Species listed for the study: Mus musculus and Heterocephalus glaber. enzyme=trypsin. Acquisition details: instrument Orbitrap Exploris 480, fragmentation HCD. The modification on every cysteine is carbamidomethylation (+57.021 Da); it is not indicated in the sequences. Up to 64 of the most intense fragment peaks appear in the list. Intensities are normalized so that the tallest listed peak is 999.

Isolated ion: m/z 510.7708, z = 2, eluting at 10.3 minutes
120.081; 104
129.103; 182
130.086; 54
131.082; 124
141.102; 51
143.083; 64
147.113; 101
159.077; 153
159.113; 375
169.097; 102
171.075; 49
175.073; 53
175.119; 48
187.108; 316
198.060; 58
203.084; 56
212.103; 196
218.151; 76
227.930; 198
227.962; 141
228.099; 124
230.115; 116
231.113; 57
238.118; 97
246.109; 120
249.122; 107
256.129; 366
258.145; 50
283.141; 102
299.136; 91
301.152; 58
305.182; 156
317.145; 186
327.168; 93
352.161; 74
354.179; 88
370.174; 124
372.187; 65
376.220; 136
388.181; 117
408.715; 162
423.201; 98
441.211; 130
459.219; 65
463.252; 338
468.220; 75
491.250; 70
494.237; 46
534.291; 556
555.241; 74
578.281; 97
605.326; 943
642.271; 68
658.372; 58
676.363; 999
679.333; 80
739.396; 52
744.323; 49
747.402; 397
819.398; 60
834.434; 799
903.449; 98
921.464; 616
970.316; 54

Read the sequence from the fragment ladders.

Precursor m/z 510.7708, charge 2+, neutral mass 1019.527 Da.

y series, read from the C-terminus, beginning at water plus a proton (19.018):
y1 147.113: +128.095 = K
y2 218.151: +71.038 = A
y3 305.182: +87.031 = S
y4 376.220: +71.038 = A
y5 463.252: +87.032 = S
y6 534.291: +71.039 = A
y7 605.326: +71.035 = A
y8 676.363: +71.037 = A
y9 747.402: +71.039 = A
y10 834.434: +87.032 = S
y11 921.464: +87.030 = S
Last y ion to MH+: 99.07 = V

For the matched peptide, VSSAAAASASAK, the calculated mass is 1019.525 Da.

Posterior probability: 0.99
Annotation: 129.103 is y1-18 | 130.086 is y1-17 | 131.082 is internal SA-28 | 143.083 is internal AA | 147.113 is y1 | 159.077 is internal SA | 159.113 is a2 | 169.097 is b2-18 | 175.073 is internal SS | 187.108 is b2 | 212.103 is internal SAA-18 | 218.151 is y2 | 228.099 is internal SSA-18 | 230.115 is internal SAA | 246.109 is internal SSA | 256.129 is b3-18 | 301.152 is internal SAAA | 305.182 is y3 | 317.145 is internal SSAA | 327.168 is b4-18 | 376.220 is y4 | 408.715 is y10-18^2 | 463.252 is y5 | 534.291 is y6 | 605.326 is y7 | 676.363 is y8 | 747.402 is y9 | 834.434 is y10 | 903.449 is y11-18 | 921.464 is y11